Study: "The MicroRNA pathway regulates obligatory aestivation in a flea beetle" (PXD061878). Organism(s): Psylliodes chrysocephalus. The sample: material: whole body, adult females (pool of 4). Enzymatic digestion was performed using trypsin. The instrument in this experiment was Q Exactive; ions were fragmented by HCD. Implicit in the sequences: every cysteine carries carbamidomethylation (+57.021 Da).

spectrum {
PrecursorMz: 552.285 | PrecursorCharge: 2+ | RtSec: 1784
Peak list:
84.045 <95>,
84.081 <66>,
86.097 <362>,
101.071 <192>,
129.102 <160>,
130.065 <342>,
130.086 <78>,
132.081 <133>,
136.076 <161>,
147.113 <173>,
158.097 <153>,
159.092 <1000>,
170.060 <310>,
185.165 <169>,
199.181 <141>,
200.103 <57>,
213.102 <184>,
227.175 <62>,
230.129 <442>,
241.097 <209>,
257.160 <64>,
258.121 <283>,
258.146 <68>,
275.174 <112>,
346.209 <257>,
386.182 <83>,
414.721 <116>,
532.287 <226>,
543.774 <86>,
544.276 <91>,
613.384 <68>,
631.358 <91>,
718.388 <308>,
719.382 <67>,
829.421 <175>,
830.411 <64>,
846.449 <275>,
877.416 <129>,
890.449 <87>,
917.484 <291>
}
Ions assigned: [(84.045, "imm. Q-NH3"), (84.081, "imm. K-NH3"), (101.071, "imm. Q"), (129.102, "y1-H2O"), (130.086, "y1-NH3"), (147.113, "y1"), (159.092, "imm. W"), (200.103, "int. AQ"), (230.129, "a2"), (257.160, "y2-H2O"), (258.121, "b2"), (258.146, "y2-NH3"), (275.174, "y2"), (346.209, "y3"), (386.182, "b3"), (414.721, "y7-H2O++"), (532.287, "y4"), (543.774, "prec-NH3++"), (544.276, "prec-NH3++ isotope"), (631.358, "y5"), (718.388, "y6"), (829.421, "y7-NH3"), (846.449, "y7"), (917.484, "y8")]
Likeliest peptide: WAQSVWAQK - 0.99
PTMs: none
Molecular formula: C52H74N14O13
Calculated monoisotopic mass: 1102.5560 Da
Bonds covered: 8 of 8
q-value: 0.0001
Protein match: Large ribosomal subunit protein eL14 (PSYICH_LOCUS13605, A0A9P0D647)
Position in protein: 119-127
Residues the ladder does not order: none